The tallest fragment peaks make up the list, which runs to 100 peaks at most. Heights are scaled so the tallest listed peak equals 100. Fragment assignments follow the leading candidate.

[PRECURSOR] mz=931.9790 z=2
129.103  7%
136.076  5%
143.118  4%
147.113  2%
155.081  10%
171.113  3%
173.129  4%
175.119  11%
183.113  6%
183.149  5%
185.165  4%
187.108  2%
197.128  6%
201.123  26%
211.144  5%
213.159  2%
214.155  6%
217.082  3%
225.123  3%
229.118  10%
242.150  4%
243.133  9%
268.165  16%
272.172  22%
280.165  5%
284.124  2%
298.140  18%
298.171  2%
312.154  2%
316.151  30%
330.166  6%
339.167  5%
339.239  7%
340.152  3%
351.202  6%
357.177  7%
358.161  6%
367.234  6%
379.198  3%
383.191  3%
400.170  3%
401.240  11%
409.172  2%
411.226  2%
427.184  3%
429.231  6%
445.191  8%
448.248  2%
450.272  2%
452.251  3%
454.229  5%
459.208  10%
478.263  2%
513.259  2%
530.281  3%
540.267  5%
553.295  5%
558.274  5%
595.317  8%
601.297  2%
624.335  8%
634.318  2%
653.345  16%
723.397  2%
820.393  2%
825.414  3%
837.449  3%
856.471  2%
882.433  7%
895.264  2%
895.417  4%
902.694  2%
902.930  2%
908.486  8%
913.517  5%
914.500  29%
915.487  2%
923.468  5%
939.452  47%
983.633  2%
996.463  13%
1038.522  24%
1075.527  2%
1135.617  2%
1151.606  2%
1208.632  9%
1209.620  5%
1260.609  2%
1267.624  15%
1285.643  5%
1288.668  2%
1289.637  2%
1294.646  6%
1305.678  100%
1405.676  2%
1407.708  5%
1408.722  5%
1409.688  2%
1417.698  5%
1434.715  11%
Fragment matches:
- 143.118: int(GL-CO)
- 155.081: int(PG)
- 171.113: int(GL)
- 173.129: a2
- 175.119: y1
- 183.113: b2-H2O
- 185.165: int(LV-CO)
- 187.108: int(SV)
- 201.123: b2
- 213.159: int(LV)
- 217.082: int(TD)
- 225.123: int(IE-H2O)
- 229.118: int(DI)
- 243.133: int(IE)
- 268.165: int(PGL)
- 284.124: int(EPG)
- 298.140: b3-H2O
- 312.154: int(TDI-H2O)
- 316.151: b3
- 330.166: int(TDI)
- 340.152: int(DIE-H2O)
- 358.161: int(DIE)
- 367.234: int(PGLV)
- 401.240: a4
- 411.226: b4-H2O
- 429.231: b4
- 448.248: y4
- 459.208: int(TDIE)
- 530.281: a5
- 540.267: b5-H2O
- 558.274: b5
- 595.317: y5
- 653.345: y13²⁺
- 825.414: y7
- 882.433: y8
- 923.468: prec-NH3²⁺
- 939.452: y9
- 1038.522: y10
- 1151.606: y11
- 1208.632: y12
- 1288.668: y13-NH3
- 1305.678: y13
- 1417.698: y14-NH3
- 1434.715: y14
Peptide candidates: {"VTDIEPGLVGGTEFSSVR": "secure"}
Modifications: none | Monoisotopic mass: 1861.9422 Da | Precursor error: +0.7 ppm | Matched intensity: 63% | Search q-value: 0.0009

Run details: Organism(s): Salmonella enterica subsp. enterica serovar Cerro. Streptavidin bead pull-down with biotinylated DNA probes, SDS-PAGE, in-gel trypsin digestion, Strata X desalting, nano-LC C18 (44 min gradient), Q Exactive HCD MS/MS, Mascot search. Sample details: strain: Cerro 87; material: cell lysate pull-down; medium: LB; treatment: PT-modified DNA probe B12 pull-down. The peptides come from proteins digested with trypsin. MS/MS acquired on Q Exactive.